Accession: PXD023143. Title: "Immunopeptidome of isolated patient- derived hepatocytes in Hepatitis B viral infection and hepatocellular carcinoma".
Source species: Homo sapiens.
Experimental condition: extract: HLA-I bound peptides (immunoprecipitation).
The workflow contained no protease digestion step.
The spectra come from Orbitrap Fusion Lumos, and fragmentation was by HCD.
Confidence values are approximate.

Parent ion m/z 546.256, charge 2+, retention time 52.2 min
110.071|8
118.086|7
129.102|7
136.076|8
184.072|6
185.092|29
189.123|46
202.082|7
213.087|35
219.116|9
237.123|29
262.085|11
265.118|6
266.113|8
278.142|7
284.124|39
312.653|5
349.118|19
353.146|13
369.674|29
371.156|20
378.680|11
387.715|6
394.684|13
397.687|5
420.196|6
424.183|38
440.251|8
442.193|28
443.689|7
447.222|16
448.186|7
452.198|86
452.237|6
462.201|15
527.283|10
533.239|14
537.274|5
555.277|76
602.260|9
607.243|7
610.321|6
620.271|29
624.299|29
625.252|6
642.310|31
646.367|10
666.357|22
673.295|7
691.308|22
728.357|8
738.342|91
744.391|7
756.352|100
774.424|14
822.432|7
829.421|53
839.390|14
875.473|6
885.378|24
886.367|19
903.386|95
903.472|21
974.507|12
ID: DPASALSNM(ox)VA
Confidence: 99%
Modifications: oxidation on M9; Calculated monoisotopic mass: 1090.4965 Da; Cleavages seen: 8 of 10; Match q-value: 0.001; Protein's organism: Homo sapiens; Precursor neutral mass: 1090.497 Da; Order not fixed by the main ion series: D1-P2, V10-A11
Fragment matches: {"b(8)": 756.352, "b(9)": 903.386, "b(8)-H2O": 738.342, "b(6)": 555.277, "y(2)": 189.123, "b(3)": 284.124, "b(5)-H2O": 424.183, "b(2)": 213.087, "b(7)": 642.310, "b(7)-H2O": 624.299, "a(2)": 185.092, "b(5)": 442.193, "b(9)-H2O": 885.378, "b(4)": 371.156, "int(SNM(ox))": 349.118, "b(9)-NH3": 886.367, "int(LSNM(ox))": 462.201, "b(9)-CH4SO": 839.390, "b(4)-H2O": 353.146, "int(NM(ox))": 262.085, "a(6)": 527.283, "a(8)": 728.357, "int(PASAL)": 440.251, "b(3)-H2O": 266.113, "y(8)-CH4SO": 744.391, "int(SN)": 202.082, "int(SNM(ox)V)": 448.186, "int(SN-H2O)": 184.072}